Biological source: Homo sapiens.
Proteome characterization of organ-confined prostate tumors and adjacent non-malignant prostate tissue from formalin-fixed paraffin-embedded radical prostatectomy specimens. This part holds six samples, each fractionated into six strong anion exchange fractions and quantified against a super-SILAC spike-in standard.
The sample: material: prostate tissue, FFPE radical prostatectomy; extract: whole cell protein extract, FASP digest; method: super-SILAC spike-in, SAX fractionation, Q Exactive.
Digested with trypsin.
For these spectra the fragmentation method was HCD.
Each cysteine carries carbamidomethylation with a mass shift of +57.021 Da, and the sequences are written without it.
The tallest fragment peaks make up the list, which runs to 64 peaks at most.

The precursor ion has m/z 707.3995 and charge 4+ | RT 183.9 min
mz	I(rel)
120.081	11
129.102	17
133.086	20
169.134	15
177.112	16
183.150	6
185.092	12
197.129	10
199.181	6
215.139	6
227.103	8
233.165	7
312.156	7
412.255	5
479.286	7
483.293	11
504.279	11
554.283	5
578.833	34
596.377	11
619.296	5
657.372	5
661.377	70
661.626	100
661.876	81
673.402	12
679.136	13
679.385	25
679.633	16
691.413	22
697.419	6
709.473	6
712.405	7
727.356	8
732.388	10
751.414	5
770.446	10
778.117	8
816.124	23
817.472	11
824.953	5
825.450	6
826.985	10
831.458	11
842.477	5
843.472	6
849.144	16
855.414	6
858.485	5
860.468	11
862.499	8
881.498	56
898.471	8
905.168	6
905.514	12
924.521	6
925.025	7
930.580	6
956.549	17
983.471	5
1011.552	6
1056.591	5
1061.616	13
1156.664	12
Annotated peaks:
504.279	y4
732.388	y6
831.458	y7
751.414	y13^2
824.953	y14^2
860.468	y15^2
924.521	y16^2
816.124	y21^3
849.144	y22^3
881.498	y23^3
661.377	y23^4
679.136	y24^4
185.092	b2
129.102	y1-18
312.156	internal PVD
554.283	internal PVDLE
120.081	Imm-F
661.626	y23^4 isotope
661.876	y23^4 2nd isotope
679.385	y24^4 isotope
679.633	y24^4 2nd isotope
825.450	y14^2 isotope
925.025	y16^2 isotope
Leading candidate: [Acetyl]-AAPVDLELKKAFTELQAKVIDTQQK
Confidence: 0.99
Also possible: none close
Modifications: acetylation on the N-terminus
Monoisotopic mass: 2825.5539 Da
Error: +5.3 ppm
Share of listed intensity explained: 57%
Backbone bonds with an ion: 11 of 24
Source protein: Prefoldin subunit 1 (PFDN1, O60925)
Protein's organism: Homo sapiens
Order taken from the database: D5-K9, T13-K18, I20-D21, T22-K25